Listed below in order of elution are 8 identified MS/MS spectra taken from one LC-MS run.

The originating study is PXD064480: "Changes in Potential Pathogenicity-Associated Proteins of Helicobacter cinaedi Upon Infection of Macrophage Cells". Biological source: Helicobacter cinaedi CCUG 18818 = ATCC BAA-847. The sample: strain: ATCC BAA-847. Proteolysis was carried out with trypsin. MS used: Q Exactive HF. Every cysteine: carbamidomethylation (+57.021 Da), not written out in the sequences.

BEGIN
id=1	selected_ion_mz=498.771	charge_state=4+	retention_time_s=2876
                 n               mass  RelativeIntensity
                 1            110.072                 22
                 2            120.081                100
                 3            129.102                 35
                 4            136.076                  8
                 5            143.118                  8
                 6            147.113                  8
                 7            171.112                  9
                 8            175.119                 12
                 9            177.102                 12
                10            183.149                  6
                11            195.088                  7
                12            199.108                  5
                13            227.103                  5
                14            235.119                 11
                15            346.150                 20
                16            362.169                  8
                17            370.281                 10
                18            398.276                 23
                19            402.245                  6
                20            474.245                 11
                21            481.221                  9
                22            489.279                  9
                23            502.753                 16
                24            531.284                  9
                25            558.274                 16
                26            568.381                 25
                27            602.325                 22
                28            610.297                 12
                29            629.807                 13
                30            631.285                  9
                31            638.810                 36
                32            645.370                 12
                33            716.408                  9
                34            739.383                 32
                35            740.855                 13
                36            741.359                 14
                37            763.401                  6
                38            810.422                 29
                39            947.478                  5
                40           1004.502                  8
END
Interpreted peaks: y1 175.12; y3 402.25; y4 531.28; y5 602.33; y6 739.38; y7 810.42; y8 947.48; y8^2+ 474.25; y9 1004.50; y9^2+ 502.75; y11^2+ 610.30; y12^2+ 638.81; y14^2+ 740.86; b4 398.28; b6 568.38; y10-NH3^2+ 558.27; y12-H2O^2+ 629.81; a4 370.28; int. VA-CO 143.12; int. VA 171.11; int. GH 195.09; imm(H) 110.07; imm(F) 120.08; y14^2+ isotope 741.36
Best hit: KVAVIGFGSQGHAHAENLR at M+1 (prob. 99%)
Monoisotopic mass: 1990.0497 Da; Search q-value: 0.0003

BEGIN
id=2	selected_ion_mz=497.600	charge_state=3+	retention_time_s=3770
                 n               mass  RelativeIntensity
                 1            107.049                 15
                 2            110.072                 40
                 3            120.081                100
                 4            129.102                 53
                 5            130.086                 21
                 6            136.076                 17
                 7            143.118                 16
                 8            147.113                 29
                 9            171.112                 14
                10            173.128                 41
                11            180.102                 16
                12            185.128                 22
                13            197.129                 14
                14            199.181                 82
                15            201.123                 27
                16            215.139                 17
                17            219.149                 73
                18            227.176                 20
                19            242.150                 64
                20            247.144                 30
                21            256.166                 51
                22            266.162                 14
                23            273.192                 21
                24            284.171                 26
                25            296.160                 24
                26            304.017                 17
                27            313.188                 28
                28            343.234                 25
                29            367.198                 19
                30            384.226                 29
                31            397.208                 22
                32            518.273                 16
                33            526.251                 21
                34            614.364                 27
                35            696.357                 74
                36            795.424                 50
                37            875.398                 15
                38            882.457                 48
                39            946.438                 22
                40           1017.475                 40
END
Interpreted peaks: y1 147.11; y2 284.17; y4 518.27; y7 875.40; y8 946.44; y9 1017.48; b2 227.18; y1-H2O 129.10; y1-NH3 130.09; y2-H2O 266.16; a2 199.18; int. VAA 242.15; imm(H) 110.07; imm(F) 120.08; imm(Y) 136.08
Best hit: IIFVAANNEAYHK at M+1 (prob. 99%)
Monoisotopic mass: 1488.7725 Da; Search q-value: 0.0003

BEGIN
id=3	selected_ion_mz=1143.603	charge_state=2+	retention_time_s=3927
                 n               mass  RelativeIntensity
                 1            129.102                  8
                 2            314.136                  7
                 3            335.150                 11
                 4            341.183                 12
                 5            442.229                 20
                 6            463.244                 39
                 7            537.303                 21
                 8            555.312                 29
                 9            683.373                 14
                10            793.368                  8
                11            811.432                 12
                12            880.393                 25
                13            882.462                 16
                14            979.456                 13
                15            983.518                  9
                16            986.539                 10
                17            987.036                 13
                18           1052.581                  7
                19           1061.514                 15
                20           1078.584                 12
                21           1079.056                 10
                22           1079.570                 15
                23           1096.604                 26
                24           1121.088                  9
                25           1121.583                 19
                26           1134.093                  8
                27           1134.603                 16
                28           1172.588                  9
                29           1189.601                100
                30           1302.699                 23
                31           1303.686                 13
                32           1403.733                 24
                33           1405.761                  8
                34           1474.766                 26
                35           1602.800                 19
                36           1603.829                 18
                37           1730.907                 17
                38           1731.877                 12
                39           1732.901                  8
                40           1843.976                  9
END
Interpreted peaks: y3 463.24; y6 793.37; y7 880.39; y8 979.46; y10 1189.60; y11 1302.70; y12 1403.73; y13 1474.77; y15 1730.91; y16 1843.98; y17^2+ 986.54; b3 314.14; b4 442.23; b5 555.31; b6 683.37; b7 811.43; b8 882.46; b9 983.52; b10 1096.60; y1-H2O 129.10; y10-NH3 1172.59; b5-H2O 537.30; b10-H2O 1078.58; b10-NH3 1079.57; precursor-H2O^2+ 1134.09; precursor-NH3^2+ 1134.60; int. PDK 341.18; y17^2+ isotope 987.04
Best hit: TPDKLQQATLPIVSNTDCRK at M+1 (prob. 99%)
Monoisotopic mass: 2284.1845 Da; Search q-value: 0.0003

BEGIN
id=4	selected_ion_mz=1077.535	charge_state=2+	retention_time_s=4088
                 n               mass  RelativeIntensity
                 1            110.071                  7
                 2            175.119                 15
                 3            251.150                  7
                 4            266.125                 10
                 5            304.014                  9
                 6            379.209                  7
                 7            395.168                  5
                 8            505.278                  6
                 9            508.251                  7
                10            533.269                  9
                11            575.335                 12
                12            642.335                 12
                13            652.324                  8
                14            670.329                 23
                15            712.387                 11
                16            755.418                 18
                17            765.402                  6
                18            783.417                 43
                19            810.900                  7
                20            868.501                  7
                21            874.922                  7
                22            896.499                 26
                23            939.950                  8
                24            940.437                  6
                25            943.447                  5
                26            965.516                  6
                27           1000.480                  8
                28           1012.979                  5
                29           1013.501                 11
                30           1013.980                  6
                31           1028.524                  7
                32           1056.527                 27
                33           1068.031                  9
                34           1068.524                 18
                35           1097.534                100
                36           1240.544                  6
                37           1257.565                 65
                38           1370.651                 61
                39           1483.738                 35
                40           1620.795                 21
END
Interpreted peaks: y1 175.12; y5 575.34; y6 712.39; y8 943.45; y9 1000.48; y10 1097.53; y11 1257.57; y13 1483.74; y14 1620.80; y14^2+ 810.90; y16^2+ 874.92; y18^2+ 1012.98; b5 533.27; b6 670.33; b7 783.42; b8 896.50; b9 1056.53; b12 1370.65; b17^2+ 940.44; y11-NH3 1240.54; b6-H2O 652.32; b7-H2O 765.40; a5 505.28; a6 642.34; a7 755.42; a8 868.50; precursor-H2O^2+ 1068.03; precursor-NH3^2+ 1068.52; int. HL 251.15; int. GAH 266.13; int. GAHL 379.21; int. EGAH 395.17; imm(H) 110.07
Best hit: KFEGAHLLCPGCAHGMIVR at M+1 (prob. 99%)
Monoisotopic mass: 2152.0492 Da; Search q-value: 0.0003

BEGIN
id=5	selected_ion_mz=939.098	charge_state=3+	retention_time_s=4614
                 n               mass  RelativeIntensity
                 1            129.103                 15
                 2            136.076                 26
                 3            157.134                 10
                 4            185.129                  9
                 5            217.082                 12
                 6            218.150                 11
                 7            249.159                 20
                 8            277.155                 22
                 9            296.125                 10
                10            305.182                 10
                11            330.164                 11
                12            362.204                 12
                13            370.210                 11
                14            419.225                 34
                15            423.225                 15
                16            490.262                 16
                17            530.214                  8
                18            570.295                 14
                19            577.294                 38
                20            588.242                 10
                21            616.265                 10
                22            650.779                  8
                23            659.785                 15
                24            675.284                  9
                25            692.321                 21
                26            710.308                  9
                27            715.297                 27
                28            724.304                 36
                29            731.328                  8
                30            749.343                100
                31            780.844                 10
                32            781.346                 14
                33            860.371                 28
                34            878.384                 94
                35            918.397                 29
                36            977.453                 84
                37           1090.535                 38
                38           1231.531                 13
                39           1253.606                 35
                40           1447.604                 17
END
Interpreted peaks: y2 218.15; y3 305.18; y4 362.20; y5 419.23; y6 490.26; y7 577.29; y8 692.32; y9 749.34; y10 878.38; y11 977.45; y12 1090.54; y13 1253.61; b2 185.13; b5 588.24; b6 675.28; b8 918.40; b11 1231.53; b11^2+ 616.27; b12^2+ 659.79; b13 1447.60; b13^2+ 724.30; b14^2+ 780.84; y1-H2O 129.10; y9-H2O 731.33; y10-H2O 860.37; b12-H2O^2+ 650.78; b13-H2O^2+ 715.30; a2 157.13; int. SE 217.08; int. IY-CO 249.16; int. IY 277.16; int. SEI 330.16; imm(Y) 136.08; b14^2+ isotope 781.35
Best hit: LADCQSKDPSESEIYLVEGDSAGGSAK at M+2 (prob. 99%)
Monoisotopic mass: 2812.2709 Da; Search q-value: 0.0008

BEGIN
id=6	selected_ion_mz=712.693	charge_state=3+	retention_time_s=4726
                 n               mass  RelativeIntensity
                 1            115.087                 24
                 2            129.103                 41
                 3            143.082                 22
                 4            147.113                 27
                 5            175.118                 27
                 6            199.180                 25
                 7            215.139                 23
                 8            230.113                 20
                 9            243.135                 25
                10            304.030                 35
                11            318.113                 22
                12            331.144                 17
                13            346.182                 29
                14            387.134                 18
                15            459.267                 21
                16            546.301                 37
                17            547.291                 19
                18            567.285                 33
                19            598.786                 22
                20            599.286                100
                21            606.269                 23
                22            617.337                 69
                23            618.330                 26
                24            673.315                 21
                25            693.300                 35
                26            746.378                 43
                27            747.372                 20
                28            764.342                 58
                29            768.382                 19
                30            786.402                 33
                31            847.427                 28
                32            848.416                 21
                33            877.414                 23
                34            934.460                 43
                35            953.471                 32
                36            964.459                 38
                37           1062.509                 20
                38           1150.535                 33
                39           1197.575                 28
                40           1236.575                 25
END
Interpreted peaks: y1 175.12; y3 346.18; y4 459.27; y5 546.30; y6 617.34; y7 746.38; y8 847.43; y9 934.46; y11 1062.51; y13 1236.58; b2 243.14; b7 673.32; b8 786.40; b8-H2O 768.38; a2 215.14
Best hit: IEGSTQGLISSGASTEASIGNR at M+1 (prob. 99%)
Monoisotopic mass: 2134.0502 Da; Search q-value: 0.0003

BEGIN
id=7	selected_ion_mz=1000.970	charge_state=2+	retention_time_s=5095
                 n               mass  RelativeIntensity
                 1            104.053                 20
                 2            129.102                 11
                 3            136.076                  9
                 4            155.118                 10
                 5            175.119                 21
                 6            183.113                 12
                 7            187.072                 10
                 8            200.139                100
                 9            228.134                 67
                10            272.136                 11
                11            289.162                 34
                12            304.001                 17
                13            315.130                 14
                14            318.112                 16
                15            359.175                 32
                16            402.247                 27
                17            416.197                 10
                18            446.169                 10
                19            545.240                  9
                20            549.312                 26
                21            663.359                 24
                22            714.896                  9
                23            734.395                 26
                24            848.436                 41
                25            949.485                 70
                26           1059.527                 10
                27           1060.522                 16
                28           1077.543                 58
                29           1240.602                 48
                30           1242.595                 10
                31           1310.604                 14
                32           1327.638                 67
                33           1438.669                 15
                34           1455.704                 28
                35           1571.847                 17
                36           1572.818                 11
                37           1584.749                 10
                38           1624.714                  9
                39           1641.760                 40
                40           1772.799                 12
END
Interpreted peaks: y1 175.12; y2 289.16; y3 402.25; y4 549.31; y5 663.36; y6 734.40; y7 848.44; y8 949.49; y9 1077.54; y10 1240.60; y11 1327.64; y12 1455.70; y13 1584.75; y14 1641.76; y15 1772.80; b2 228.13; b3 359.18; b4 416.20; b5 545.24; y2-NH3 272.14; y9-H2O 1059.53; y9-NH3 1060.52; y11-NH3 1310.60; y12-NH3 1438.67; a2 200.14; int. GE 187.07; int. GEQ 315.13; int. MGE 318.11; int. MGEQ 446.17; imm(M) 104.05; imm(Y) 136.08
Best hit: NLMGEQSYQTNANFINR at M+1 (prob. 99%)
Monoisotopic mass: 1998.9218 Da; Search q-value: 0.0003

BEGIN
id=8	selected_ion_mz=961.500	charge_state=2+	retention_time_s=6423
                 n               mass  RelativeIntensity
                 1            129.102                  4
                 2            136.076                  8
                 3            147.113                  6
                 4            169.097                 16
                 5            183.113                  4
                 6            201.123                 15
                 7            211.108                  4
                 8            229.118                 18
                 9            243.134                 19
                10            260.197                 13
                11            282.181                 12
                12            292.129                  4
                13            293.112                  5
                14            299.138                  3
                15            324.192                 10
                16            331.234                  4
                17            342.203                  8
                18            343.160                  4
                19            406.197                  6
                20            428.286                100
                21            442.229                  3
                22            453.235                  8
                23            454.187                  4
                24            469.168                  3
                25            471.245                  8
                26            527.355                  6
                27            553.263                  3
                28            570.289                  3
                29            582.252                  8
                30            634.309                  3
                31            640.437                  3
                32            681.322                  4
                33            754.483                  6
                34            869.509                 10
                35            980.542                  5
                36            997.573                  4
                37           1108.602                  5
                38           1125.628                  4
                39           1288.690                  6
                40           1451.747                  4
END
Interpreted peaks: y1 147.11; y2 260.20; y3 331.23; y4 428.29; y5 527.36; y6 640.44; y7 754.48; y8 869.51; y9 997.57; y10 1125.63; y11 1288.69; y12 1451.75; b2 229.12; b3 342.20; b4 471.25; b5 634.31; y1-H2O 129.10; y9-NH3 980.54; y10-NH3 1108.60; b2-H2O 211.11; b3-H2O 324.19; b4-H2O 453.24; a2 201.12; int. PA 169.10; int. LE 243.13; int. PAI 282.18; int. YQ 292.13; int. EY 293.11; int. N[Deamidated]NL 343.16; int. LEY 406.20; int. N[Deamidated]NLV 442.23; imm(Y) 136.08
Best hit: EVLEYYQQN[Deamidated]NLVPAIK (prob. 95%); else EVLEYYQQNN[Deamidated]LVPAIK (prob. 5%)
Too few site-determining ions to place the modification firmly.
Monoisotopic mass: 1920.9833 Da; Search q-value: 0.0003